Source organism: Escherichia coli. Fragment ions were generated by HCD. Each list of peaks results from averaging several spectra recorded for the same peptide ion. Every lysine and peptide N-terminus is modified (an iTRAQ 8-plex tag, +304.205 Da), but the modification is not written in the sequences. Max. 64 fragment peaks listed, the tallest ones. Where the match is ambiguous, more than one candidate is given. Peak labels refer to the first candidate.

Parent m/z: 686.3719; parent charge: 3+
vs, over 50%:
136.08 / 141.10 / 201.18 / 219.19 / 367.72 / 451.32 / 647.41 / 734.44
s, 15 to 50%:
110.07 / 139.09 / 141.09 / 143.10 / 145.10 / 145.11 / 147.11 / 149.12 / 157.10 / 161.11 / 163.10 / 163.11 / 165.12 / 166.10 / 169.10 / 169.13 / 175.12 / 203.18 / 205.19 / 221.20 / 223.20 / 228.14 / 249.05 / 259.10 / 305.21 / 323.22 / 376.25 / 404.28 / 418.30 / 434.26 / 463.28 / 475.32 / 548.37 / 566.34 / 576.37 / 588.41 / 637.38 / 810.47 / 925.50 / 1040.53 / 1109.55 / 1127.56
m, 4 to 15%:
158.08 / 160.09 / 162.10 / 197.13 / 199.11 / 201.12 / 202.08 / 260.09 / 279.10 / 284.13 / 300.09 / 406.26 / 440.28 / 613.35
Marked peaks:
- 451.32: y1 +K
- 566.34: y2 +D
- 637.38: y3 +A
- 734.44: y4 +P
- 367.72: y4^2
- 406.26: b1 +T
- 463.28: b2 +G
- 576.37: b3 +I
- 647.41: b4 +A
- 810.47: b5 +Y
- 925.50: b6 +D
- 1040.53: b7 +D
- 1127.56: b8 +S
- 1109.55: b8-18
- 548.37: a3
- 284.13: internal-PAD
- 136.08: imm. Y
- 305.21: intact tag
Suggested sequence: TGIAYDDSPVPADK
Confidence: 0.99
Runners-up: none
Theoretical neutral mass: 2056.0938 Da
Bonds covered: 12 of 13
Order taken from the database: P9-V10